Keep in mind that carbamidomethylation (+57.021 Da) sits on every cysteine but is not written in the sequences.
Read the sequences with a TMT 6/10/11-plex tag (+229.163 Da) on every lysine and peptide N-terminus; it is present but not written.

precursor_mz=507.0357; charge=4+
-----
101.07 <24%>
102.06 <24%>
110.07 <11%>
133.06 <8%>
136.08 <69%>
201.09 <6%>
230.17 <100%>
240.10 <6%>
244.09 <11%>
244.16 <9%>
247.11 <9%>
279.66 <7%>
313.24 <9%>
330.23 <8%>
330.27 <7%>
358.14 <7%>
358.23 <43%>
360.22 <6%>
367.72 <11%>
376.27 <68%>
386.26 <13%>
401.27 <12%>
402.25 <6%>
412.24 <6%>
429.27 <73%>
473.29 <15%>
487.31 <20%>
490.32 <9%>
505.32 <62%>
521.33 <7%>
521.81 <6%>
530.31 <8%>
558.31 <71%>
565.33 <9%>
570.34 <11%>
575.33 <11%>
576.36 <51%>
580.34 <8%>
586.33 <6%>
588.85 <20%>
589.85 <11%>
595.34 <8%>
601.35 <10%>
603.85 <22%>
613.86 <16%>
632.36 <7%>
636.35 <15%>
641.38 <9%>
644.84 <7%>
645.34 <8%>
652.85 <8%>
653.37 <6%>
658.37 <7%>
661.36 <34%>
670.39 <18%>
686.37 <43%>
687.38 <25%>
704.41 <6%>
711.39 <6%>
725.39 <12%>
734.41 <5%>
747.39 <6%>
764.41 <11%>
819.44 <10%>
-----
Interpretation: QAEQYKDQAEK
Posterior probability: 0.99
Chemical formula: C80[13C]12H148N19[15N]3O28
Precursor mass error: -0.5 ppm
Explained intensity: 79%
Bond coverage: 10 of 10
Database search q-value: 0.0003
Protein match: Myosin-11 (MYH11, P10587)
Position in protein: 1870-1880
Protein's organism: Gallus gallus
Measured neutral mass: 2024.114 Da
Order not shown by the fragments: none
Matched peaks:
ion	m/z
y1	376.27
y2	505.32
y3	576.36
y4	704.41
y5	819.44
y6 2+	588.85
y7 2+	670.39
y8 2+	734.41
b1	358.23
b2	429.27
b3	558.31
b4	686.37
b6 2+	603.85
b7 2+	661.36
b8 2+	725.39
y2-H2O	487.31
y2-H2O 2+	244.16
y4-NH3	687.38
y6-NH3 2+	580.34
b2-NH3	412.24
b6-NH3 2+	595.34
b7-NH3 2+	652.85
a1	330.23
a2	401.27
a3	530.31
a4	658.37
AE internal	201.09
DQ internal	244.09
YK internal	521.33
KDQ internal	601.35
YKD internal	636.35
QYKD internal	764.41
immonium Q	101.07
immonium E	102.06
immonium Y	136.08
whole tag	230.17

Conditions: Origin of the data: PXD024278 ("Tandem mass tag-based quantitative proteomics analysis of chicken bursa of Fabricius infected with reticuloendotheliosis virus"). Material from Gallus gallus was analysed. Bursa ground in liquid nitrogen, TCA/acetone precipitation, SDS lysis, trypsin digestion, TMT labelling and pooling, high-pH reversed-phase fractionation into 6 fractions; nanoLC (EASY-nLC 1000) Q Exactive Plus DDA. Digestion of the proteins employed trypsin. Instrument: Q Exactive Plus, HCD.